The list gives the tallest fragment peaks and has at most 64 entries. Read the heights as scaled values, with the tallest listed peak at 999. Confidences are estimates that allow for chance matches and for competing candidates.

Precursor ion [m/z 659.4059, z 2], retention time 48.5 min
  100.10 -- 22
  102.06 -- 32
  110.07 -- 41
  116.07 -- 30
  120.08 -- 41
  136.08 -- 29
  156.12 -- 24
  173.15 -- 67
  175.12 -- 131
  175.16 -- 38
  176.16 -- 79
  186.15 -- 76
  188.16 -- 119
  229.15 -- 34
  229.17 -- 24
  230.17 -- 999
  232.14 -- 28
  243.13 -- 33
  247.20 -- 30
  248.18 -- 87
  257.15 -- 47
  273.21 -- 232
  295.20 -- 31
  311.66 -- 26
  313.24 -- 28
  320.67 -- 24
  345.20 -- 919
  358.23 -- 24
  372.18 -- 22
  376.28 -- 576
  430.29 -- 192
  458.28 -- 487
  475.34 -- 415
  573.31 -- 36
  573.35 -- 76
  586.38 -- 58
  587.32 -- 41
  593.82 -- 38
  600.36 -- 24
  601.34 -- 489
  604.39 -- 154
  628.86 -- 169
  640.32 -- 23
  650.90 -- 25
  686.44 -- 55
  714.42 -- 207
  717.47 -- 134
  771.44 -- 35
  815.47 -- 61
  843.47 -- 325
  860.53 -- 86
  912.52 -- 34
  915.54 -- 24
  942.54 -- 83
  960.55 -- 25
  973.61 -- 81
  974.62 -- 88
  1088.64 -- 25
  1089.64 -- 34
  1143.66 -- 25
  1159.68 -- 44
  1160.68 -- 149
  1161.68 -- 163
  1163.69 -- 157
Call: [TMT6plex]-DLE[Methyl]LEVK[TMT6plex]
Est. probability: 0.90
PTMs: a TMT 6/10/11-plex tag on the N-terminus, methylation on E3 and a TMT 6/10/11-plex tag on K7
Chemical formula: C54[13C]8H106N10[15N]2O18
Mass error: +1.2 ppm
Explained intensity: 70%
Backbone bonds with an ion: 6 of 6
Residues the ladder does not order: none
Identified fragments:
376.28 → y1
475.34 → y2
604.39 → y3
717.47 → y4
860.53 → y5
973.61 → y6
345.20 → b1
458.28 → b2
601.34 → b3
714.42 → b4
843.47 → b5
942.54 → b6
586.38 → y3-H2O
430.29 → a2
573.35 → a3
815.47 → a5
229.15 → internal LE[Methyl]-CO
243.13 → internal LE
257.15 → internal LE[Methyl]
102.06 → E immonium
230.17 → intact tag
974.62 → y6 M+1

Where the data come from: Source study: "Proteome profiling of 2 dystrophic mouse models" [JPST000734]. organism=Mus musculus. The sample: strain: C57BL/6 background; material: tibialis anterior muscle; health: mixed: healthy and Duchenne muscular dystrophy models; time: 16 weeks of age; multiplexed genotypes: wild type, mdx, mdx52 (3 mice each); fraction: IEF fraction 37. Cleavage enzyme: trypsin. Fragment spectra were generated by HCD and measured on Q Exactive.